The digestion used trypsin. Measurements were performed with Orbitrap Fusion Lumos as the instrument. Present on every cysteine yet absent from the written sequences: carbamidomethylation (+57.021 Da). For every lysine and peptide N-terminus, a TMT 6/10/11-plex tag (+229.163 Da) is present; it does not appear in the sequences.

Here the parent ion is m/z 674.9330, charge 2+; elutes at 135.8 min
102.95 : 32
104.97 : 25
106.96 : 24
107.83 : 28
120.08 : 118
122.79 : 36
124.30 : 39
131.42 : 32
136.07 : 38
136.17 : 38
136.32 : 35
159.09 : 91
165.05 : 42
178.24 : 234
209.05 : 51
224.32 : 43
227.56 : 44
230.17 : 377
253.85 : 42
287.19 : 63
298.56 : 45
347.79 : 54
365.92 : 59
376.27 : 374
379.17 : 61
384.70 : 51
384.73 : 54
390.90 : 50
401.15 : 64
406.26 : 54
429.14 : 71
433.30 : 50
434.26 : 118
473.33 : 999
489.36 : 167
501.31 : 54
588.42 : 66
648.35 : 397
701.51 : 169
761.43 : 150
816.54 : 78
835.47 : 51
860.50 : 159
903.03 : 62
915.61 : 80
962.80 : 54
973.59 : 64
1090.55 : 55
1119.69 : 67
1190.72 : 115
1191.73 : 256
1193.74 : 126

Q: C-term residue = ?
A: Lysine, symbol K.

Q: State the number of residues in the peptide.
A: Peptide length = 8 residues.

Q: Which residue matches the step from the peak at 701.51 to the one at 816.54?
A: The residue mass of aspartate (D) is 115.03, which matches the gap of 115.03.

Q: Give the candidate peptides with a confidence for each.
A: GFVDLVIK (confidence 0.99)

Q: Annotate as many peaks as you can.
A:
* 376.27 = y1
* 489.36 = y2
* 588.42 = y3
* 701.51 = y4
* 816.54 = y5
* 915.61 = y6
* 287.19 = b1
* 434.26 = b2
* 648.35 = b4
* 761.43 = b5
* 860.50 = b6
* 973.59 = b7
* 406.26 = a2
* 120.08 = imm. F
* 230.17 = whole tag

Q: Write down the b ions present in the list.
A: b1, b2, b4, b5, b6 and b7.

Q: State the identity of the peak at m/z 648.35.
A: The peak at m/z 648.35 comes from b4, that is, the first 4 residues (GFVD), charge 1+.